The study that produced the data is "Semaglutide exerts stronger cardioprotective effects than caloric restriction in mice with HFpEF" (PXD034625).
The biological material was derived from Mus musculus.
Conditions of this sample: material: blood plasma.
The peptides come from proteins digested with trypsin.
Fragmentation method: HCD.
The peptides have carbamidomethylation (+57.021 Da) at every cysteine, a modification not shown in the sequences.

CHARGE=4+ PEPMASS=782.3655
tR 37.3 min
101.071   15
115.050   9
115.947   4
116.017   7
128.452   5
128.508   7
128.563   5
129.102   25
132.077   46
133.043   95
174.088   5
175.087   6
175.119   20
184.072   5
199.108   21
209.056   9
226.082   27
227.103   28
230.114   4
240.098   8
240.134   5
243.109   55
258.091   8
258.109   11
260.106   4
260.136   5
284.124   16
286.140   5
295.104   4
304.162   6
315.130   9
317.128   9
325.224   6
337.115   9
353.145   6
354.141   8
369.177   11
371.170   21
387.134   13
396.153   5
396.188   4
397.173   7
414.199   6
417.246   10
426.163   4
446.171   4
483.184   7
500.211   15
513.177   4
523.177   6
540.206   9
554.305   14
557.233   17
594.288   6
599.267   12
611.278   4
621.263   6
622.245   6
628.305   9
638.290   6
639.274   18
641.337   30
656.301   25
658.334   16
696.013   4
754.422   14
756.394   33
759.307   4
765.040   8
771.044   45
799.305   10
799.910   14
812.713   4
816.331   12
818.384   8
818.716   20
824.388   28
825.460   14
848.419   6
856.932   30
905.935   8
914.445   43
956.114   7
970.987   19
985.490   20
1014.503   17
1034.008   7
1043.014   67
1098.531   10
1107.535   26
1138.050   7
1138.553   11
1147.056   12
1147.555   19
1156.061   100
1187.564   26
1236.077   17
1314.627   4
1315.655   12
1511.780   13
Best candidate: NQQEGVCPEGSIDNSPVKW[+15.9949]CALSHLER (0.90)
Modifications: oxidation on W19; Error: +1.1 ppm; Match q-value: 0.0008; Observed mass: 3125.433 Da
Peak labels:
175.119,y1
304.162,y2
417.246,y3
554.305,y4
641.337,y5
754.422,y6
825.460,y7
985.490,y8
1187.564,y9
594.288,y9++
1315.655,y10
658.334,y10++
1511.780,y12
756.394,y12++
799.910,y13++
856.932,y14++
914.445,y15++
970.987,y16++
1014.503,y17++
1043.014,y18++
1107.535,y19++
1156.061,y20++
771.044,y20+++
1236.077,y21++
824.388,y21+++
243.109,b2
371.170,b3
500.211,b4
557.233,b5
656.301,b6
816.331,b7
848.419,y14-NH3++
905.935,y15-NH3++
1034.008,y18-H2O++
1098.531,y19-H2O++
1147.056,y20-H2O++
1147.555,y20-NH3++
226.082,b2-NH3
354.141,b3-NH3
483.184,b4-NH3
540.206,b5-NH3
638.290,b6-H2O
639.274,b6-NH3
799.305,b7-NH3
628.305,a6
199.108,int(PE-CO)
227.103,int(PE)
230.114,int(QE-CO)
240.098,int(QE-H2O)
258.091,int(CP)
258.109,int(QE)
260.106,int(VC)
284.124,int(PEG)
286.140,int(EGV)
315.130,int(QEG)
317.128,int(GVC)
325.224,int(PVK)
387.134,int(CPE)
414.199,int(QEGV)
446.171,int(EGVC)
599.267,int(PEGSID)
101.071,Imm-Q
133.043,Imm-C(cam)